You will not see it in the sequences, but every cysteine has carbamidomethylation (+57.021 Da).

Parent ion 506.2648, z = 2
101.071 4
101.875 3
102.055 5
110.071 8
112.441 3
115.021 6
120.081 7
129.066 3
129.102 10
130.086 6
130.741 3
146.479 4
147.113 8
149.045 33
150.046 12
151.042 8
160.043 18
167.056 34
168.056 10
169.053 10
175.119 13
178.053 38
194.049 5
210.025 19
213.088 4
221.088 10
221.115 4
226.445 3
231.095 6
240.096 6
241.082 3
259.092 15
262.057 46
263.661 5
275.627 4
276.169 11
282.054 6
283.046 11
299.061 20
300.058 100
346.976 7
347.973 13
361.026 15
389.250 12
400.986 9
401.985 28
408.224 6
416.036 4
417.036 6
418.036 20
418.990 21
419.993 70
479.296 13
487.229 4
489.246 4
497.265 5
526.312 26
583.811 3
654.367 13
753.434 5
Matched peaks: y1 +R at 175.119; y2 +T at 276.169; y3 +L at 389.250; y4 +H at 526.312; y4^2+ at 263.661; y5 +Q at 654.367; y6 +V at 753.434; b2 +EE at 259.092; b2-H2O at 241.082; a1 at 102.055; a2 at 231.095; precursor-H2O^2+ at 497.265; immonium Q at 101.071; immonium H at 110.071
Candidate: EEVQHLTR (prob. 0.95)
Modified residues: none
Formula: C42H70N14O15
Monoisotopic mass: 1010.5145 Da
Precursor mass error: +0.5 ppm
Cleavages seen: 6 of 7
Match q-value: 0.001
Neutral mass: 1010.515 Da

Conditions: Protein digestion was performed with trypsin. Which instrument? Orbitrap Fusion. Processing: isotope clusters collapsed and converted to charge 1; other peaks left as measured.